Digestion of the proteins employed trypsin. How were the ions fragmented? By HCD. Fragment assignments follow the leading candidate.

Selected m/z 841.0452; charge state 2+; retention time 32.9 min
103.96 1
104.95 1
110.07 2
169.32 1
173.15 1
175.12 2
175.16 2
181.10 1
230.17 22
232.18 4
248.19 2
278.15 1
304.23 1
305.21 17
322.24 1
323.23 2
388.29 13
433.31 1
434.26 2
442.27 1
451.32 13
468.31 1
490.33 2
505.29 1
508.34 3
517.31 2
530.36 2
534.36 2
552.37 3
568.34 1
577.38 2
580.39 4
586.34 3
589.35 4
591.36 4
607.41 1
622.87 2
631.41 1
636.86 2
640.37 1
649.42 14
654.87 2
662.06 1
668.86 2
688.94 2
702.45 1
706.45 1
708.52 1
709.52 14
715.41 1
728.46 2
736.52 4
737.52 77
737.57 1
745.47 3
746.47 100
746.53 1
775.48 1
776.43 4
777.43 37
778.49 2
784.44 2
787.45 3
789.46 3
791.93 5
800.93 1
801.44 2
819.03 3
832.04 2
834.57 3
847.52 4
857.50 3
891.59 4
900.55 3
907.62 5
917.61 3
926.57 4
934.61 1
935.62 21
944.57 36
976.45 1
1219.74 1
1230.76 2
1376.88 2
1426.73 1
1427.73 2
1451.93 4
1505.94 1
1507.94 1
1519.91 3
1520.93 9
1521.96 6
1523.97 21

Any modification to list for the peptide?
Yes, list a TMTpro tag on the N-terminus, a TMTpro tag on K1 and a TMTpro tag on K7.

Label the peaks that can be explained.
746.47 = y4 | 737.52 = b1 | 944.57 = y6 | 935.62 = b3 | 305.21 = whole tag | 709.52 = a1 | 649.42 = y3 | 451.32 = y1 | 907.62 = a3 | 847.52 = y5 | 926.57 = y6-H2O | 917.61 = b3-H2O | 834.57 = b2 | 552.37 = y2 | 728.46 = y4-H2O | 832.04 = precursor-H2O²⁺ | 534.36 = y2-H2O | 1230.76 = b6 | 433.31 = y1-H2O | 631.41 = y3-H2O

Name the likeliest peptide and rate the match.
(tmtpro)-K(tmtpro)PTPPTK(tmtpro)
Assignment confidence: 99%

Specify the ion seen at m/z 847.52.
At m/z 847.52 the ion is y5, which denotes the last 5 residues (TPPTK), charge 1+.

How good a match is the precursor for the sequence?
By calculation the m/z is 841.0451, which means an error of +0.2 ppm.

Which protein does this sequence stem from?
CD2-associated protein (CD2AP, Q9Y5K6, Homo sapiens), residues 391 to 397.

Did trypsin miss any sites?
No, none.